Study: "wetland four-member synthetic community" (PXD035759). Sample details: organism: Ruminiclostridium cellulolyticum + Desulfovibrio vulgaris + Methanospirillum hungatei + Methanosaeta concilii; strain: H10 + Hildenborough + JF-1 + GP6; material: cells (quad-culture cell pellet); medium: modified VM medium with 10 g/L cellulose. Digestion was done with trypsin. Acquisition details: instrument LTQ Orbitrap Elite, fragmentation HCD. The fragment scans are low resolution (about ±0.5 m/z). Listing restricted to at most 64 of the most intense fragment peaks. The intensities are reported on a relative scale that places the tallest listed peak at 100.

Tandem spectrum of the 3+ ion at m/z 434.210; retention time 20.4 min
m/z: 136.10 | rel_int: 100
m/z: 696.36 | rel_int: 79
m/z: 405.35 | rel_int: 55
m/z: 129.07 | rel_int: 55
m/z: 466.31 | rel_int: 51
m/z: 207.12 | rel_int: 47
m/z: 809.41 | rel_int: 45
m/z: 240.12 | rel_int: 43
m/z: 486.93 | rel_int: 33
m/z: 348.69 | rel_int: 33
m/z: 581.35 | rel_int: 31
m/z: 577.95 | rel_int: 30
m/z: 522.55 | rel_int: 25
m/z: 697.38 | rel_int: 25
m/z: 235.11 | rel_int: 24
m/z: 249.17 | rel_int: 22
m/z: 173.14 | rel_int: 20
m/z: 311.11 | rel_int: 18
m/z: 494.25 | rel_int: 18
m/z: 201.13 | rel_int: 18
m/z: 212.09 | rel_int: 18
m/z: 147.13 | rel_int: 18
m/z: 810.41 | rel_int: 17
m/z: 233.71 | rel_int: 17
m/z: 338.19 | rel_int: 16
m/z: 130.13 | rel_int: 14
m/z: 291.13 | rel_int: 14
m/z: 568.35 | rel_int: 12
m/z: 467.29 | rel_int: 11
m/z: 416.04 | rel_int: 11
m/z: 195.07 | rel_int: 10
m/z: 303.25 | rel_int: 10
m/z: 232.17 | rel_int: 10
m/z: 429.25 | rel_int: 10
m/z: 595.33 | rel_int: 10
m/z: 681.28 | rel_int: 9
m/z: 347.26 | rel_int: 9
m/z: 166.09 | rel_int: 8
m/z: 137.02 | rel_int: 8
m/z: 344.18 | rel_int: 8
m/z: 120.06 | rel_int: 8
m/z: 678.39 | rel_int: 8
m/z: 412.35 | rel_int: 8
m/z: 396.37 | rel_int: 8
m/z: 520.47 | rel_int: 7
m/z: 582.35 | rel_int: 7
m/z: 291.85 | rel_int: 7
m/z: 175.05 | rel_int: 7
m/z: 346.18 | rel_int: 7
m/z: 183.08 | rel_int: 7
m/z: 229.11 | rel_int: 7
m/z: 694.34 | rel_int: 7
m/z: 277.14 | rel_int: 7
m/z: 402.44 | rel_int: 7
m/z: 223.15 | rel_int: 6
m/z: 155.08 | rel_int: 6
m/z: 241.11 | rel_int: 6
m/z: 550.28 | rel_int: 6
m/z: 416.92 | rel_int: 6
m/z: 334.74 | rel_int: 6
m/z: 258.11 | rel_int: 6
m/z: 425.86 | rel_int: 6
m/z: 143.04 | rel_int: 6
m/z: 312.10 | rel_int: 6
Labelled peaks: 147.13 (y1) | 303.25 (y2) | 466.31 (y3) | 233.71 (y3^2+) | 581.35 (y4) | 291.13 (y4^2+) | 696.36 (y5) | 348.69 (y5^2+) | 809.41 (y6) | 405.35 (y6^2+) | 486.93 (y7^2+) | 522.55 (y8^2+) | 258.11 (b2) | 577.95 (b9^2+) | 129.07 (y1-H2O) | 678.39 (y5-H2O) | 240.12 (b2-H2O) | 311.11 (b3-H2O) | 136.10 (Imm-Y) | 467.29 (y3 13C) | 582.35 (y4 13C) | 697.38 (y5 13C) | 810.41 (y6 13C)
Ranked matches:
  EQAYLDDYRK (confident, 99%)
Monoisotopic mass: 1299.6095 Da | Backbone bonds with an ion: 8 of 9 | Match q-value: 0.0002 | Protein's organism: Ruminiclostridium cellulolyticum